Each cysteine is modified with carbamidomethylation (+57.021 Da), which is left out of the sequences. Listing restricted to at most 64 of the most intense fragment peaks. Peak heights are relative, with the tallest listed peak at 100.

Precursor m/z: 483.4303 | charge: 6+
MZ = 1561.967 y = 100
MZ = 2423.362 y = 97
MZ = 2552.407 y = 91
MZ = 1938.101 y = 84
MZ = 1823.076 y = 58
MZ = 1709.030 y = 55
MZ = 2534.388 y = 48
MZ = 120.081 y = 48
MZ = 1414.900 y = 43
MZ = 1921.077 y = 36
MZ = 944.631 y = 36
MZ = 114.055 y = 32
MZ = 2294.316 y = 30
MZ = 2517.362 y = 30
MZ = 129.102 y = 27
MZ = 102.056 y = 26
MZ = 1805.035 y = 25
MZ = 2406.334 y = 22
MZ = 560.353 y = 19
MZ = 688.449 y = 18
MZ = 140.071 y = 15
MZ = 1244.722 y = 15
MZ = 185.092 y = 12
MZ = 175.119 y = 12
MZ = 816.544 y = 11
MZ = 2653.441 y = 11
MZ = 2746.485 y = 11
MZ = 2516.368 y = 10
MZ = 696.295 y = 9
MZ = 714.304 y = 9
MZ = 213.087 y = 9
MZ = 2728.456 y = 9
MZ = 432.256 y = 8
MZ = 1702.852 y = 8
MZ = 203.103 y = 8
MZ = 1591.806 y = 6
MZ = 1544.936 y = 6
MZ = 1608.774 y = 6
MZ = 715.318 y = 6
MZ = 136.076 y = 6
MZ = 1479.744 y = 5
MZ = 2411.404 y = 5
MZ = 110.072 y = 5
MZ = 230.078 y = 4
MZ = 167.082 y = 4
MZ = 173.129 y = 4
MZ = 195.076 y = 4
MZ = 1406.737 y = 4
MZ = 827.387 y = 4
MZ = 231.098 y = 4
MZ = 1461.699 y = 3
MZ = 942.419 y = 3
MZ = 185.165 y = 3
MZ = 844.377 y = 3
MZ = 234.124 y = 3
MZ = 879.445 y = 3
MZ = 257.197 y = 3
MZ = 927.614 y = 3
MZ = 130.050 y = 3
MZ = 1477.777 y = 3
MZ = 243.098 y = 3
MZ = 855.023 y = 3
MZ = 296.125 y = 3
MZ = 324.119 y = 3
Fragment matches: y1 = 175.119; y3 = 432.256; y4 = 560.353; y5 = 688.449; y6 = 816.544; y7 = 944.631; y11 = 1414.900; y12 = 1561.967; y13 = 1709.030; y13 2+ = 855.023; y14 = 1823.076; y15 = 1938.101; y18 = 2294.316; y19 = 2423.362; y20 = 2552.407; y21 = 2653.441; b1 = 114.055; b2 = 243.098; y7-NH3 = 927.614; y12-NH3 = 1544.936; y15-NH3 = 1921.077; y19-NH3 = 2406.334; y20-H2O = 2534.388; ET-CO internal = 203.103; ET-H2O internal = 213.087; DN internal = 230.078; ET internal = 231.098; KK internal = 257.197; imm E = 102.056; imm F = 120.081
Top hit: [Acetyl]-AETEERSLDNFFAKRDKKKKKER
Match probability: 0.99
Also possible: none found
Modified residues: acetylation on the N-terminus; Elemental formula: C125H207N39O40; Monoisotopic mass: 2894.5363 Da; Precursor mass error: +0.7 ppm; Intensity explained: 78%; Cleavages seen: 16 of 22; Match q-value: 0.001; Taxon: Mus musculus; Neutral mass: 2894.538 Da; Order not fixed by the main ion series: R6-L8, A13-D16, K21-E22

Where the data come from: The sample under study is from Mus musculus. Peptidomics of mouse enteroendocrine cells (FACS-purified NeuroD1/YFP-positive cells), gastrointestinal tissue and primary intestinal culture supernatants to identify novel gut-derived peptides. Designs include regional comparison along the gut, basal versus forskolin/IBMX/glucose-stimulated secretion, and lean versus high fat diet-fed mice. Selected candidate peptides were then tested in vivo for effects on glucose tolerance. The peptides were analyzed without enzymatic digestion. The measurements were made on Q Exactive.